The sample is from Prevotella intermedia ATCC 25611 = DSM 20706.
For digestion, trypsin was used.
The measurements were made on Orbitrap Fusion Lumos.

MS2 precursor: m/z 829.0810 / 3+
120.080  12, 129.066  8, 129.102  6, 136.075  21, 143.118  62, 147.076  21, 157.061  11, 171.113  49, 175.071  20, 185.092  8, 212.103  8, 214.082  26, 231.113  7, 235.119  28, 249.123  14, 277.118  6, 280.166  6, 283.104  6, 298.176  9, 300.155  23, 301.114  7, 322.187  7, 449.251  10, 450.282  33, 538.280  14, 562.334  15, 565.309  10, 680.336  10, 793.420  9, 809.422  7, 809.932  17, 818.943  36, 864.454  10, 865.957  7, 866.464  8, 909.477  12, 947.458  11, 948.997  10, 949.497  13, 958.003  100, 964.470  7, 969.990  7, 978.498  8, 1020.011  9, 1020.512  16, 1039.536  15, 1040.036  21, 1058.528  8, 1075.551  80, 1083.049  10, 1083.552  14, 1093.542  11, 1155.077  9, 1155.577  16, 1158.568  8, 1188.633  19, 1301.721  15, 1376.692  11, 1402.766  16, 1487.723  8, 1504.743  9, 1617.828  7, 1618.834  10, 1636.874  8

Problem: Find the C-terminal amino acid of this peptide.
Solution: Lysine, written K.

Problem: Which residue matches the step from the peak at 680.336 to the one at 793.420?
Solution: The gap is 113.084, which matches leucine or isoleucine (L/I), residue mass 113.084.

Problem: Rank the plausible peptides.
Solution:
#1 GLEFTDADPHTLLPNALDDFRK (confidence 0.99)

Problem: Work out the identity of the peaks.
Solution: 120.080 -> imm. F | 129.102 -> y1-H2O | 143.118 -> a2 | 171.113 -> b2 | 212.103 -> PN internal | 231.113 -> FT-H2O internal | 235.119 -> PH internal | 249.123 -> FT internal | 277.118 -> EF internal | 300.155 -> b3 | 449.251 -> PHTL internal | 450.282 -> y3 | 538.280 -> y9^2+ | 562.334 -> PHTLL internal | 565.309 -> y4 | 680.336 -> y5 | 793.420 -> y6 | 809.932 -> y14-H2O^2+ | 818.943 -> y14^2+ | 864.454 -> y7 | 978.498 -> y8 | 1020.011 -> y18^2+ | 1020.512 -> y18^2+ M+1 | 1058.528 -> y9-NH3 | 1075.551 -> y9 | 1093.542 -> y19^2+ | 1188.633 -> y10 | 1301.721 -> y11 | 1402.766 -> y12 | 1636.874 -> y14